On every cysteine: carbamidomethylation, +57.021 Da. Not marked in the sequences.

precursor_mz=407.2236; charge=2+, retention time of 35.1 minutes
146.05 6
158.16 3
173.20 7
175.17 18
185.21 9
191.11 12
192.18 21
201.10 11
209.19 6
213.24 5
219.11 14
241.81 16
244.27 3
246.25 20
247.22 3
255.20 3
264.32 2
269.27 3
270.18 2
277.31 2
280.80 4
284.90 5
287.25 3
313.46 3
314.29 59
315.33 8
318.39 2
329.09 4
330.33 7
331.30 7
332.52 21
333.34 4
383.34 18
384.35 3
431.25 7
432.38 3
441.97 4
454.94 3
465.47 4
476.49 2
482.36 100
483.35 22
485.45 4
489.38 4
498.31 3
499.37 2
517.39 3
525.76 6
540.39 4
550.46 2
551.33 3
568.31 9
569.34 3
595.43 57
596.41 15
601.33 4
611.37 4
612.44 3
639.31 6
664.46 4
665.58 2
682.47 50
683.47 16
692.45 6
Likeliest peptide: MSLVHAR
P(correct): 99%
Modified residues: none
Elemental formula: C34H60N12O9S
Precursor mass error: -0.1 ppm
Matched intensity: 70%
Bond coverage: 6 of 6
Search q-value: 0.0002
Protein match: Delta-aminolevulinic acid dehydratase (B9G79_02255, A0A1Z3N4R8)
Protein's organism: Bdellovibrio bacteriovorus
Neutral mass: 812.433 Da
Order not shown by the fragments: none
Peak annotations: 175.17 is y(1), 246.25 is y(2), 383.34 is y(3), 482.36 is y(4), 241.81 is y(4) 2+, 595.43 is y(5), 682.47 is y(6), 219.11 is b(2), 431.25 is b(4), 568.31 is b(5), 639.31 is b(6), 158.16 is y(1)-NH3, 664.46 is y(6)-H2O, 201.10 is b(2)-H2O, 314.29 is b(3)-H2O, 191.11 is a(2), 384.35 is y(3) M+1, 432.38 is b(4) M+1, 483.35 is y(4) M+1, 569.34 is b(5) M+1, 596.41 is y(5) M+1, 665.58 is y(6)-H2O M+1, 683.47 is y(6) M+1

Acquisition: Sample details: organism: Bdellovibrio bacteriovorus; material: cells; extract: sucrose gradient top fraction (soluble cytosolic proteins); method: LTQ Orbitrap Velos, CID, 120 min stepped gradient. The digest was prepared with trypsin. Fragmentation type: CID. MS2 resolution: low (0.5 m/z tolerance).